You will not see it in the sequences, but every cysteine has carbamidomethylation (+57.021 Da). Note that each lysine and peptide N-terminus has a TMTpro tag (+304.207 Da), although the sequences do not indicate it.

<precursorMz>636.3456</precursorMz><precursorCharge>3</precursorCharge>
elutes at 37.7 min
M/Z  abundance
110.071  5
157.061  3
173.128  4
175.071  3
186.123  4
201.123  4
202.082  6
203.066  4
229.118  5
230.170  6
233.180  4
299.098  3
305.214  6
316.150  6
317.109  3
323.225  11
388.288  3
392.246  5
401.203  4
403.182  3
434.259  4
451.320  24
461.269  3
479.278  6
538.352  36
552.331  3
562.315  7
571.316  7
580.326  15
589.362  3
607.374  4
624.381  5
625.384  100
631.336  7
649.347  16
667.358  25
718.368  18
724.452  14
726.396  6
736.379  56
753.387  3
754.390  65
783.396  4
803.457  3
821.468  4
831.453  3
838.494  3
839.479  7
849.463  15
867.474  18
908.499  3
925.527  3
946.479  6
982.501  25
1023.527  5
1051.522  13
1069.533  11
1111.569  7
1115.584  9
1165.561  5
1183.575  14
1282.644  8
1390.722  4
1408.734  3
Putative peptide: SSTSSIDSNVSSK
Conf.: 99%
PTMs: only the fixed ones
Formula: C66[13C]14H137N17[15N]4O31
Calculated monoisotopic mass: 1906.0140 Da
Error: +0.5 ppm
Share of listed intensity explained: 82%
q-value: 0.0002
Protein match: Neuron navigator 3 (Nav3, A0A8I6ANV3)
Residues the ladder does not order: none
Peaks accounted for: 451.32 -> y1, 538.35 -> y2, 625.38 -> y3, 724.45 -> y4, 838.49 -> y5, 925.53 -> y6, 392.25 -> b1, 479.28 -> b2, 580.33 -> b3, 667.36 -> b4, 754.39 -> b5, 867.47 -> b6, 982.50 -> b7, 1069.53 -> b8, 1183.58 -> b9, 1282.64 -> b10, 607.37 -> y3-H2O, 821.47 -> y5-NH3, 908.50 -> y6-NH3, 1023.53 -> y7-NH3, 461.27 -> b2-H2O, 562.32 -> b3-H2O, 649.35 -> b4-H2O, 736.38 -> b5-H2O, 849.46 -> b6-H2O, 1051.52 -> b8-H2O, 1165.56 -> b9-H2O, 552.33 -> a3, 726.40 -> a5, 839.48 -> a6, 157.06 -> int SS-H2O, 173.13 -> int SI-CO, 175.07 -> int SS, 201.12 -> int SI, 202.08 -> int SN, 203.07 -> int DS, 229.12 -> int ID, 299.10 -> int DSN-H2O, 316.15 -> int SID, 317.11 -> int DSN, 403.18 -> int SSID, 305.21 -> intact tag

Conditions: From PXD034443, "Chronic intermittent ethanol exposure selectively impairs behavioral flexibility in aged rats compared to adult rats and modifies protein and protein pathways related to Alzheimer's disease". The analysed material came from Rattus norvegicus. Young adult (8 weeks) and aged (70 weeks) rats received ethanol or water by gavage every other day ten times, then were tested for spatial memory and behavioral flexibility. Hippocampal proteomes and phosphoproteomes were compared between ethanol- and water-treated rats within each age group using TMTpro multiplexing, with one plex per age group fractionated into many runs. The sample: material: hippocampus; time: aged (70 weeks old at start); tmt mix: ethanol gavage and water gavage rats; fraction: 23. The protease used was trypsin. The data come from Q Exactive HF.